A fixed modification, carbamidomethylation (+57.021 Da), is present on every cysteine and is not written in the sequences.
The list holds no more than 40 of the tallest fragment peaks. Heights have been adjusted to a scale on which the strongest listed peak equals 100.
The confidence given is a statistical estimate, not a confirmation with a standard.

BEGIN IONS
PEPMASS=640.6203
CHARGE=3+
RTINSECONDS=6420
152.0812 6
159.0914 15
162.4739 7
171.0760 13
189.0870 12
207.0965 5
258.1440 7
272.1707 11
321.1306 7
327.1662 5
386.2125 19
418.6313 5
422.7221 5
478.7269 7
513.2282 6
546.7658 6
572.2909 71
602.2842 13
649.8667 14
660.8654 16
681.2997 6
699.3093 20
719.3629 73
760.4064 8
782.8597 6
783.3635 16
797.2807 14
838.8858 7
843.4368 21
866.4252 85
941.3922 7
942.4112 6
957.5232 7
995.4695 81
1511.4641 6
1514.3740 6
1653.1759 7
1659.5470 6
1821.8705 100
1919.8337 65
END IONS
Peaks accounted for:
272.1707  y2+ +PR
386.2125  y3+ +N
572.2909  y4+ +W
719.3629  y5+ +F
866.4252  y6+ +F
995.4695  y7+ +E
258.1440  b2+ +KE
797.2807  b6+
782.8597  y12-H3PO4++
327.1662  b3-H3PO4+
513.2282  b5-H3PO4+
699.3093  b6-H3PO4+
478.7269  b8-H3PO4++
1919.8337  precursor+
159.0914  W immonium
Top hit: KES(+79.97)GEWKEFFWNPR
Conf.: 0.99
Modified residues: phosphorylation on S3; Elemental formula: C87H119N22O26P; Explained intensity: 61%; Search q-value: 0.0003; Protein: Sodium/potassium-transporting ATPase subunit beta (atp1b2a, A0A6P6J763); Location: 8-21; Observed mass: 1918.839 Da; Stretches of unproven order: K1-E2, S3-W6, P13-R14

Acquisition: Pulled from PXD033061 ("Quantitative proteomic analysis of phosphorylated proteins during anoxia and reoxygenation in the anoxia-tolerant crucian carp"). Organism of origin: Carassius carassius. Brain tissue lysed, acetone-precipitated, reduced, alkylated and trypsin-digested; phosphopeptides enriched on TiO2; nano-LC C18 50 cm, 180 min gradient; Q Exactive data-dependent top-10 HCD, label-free quantitation. Sample details: material: brain; extract: phosphopeptides (TiO2 enrichment). Peptides were produced with trypsin as the protease. MS/MS acquired on Q Exactive.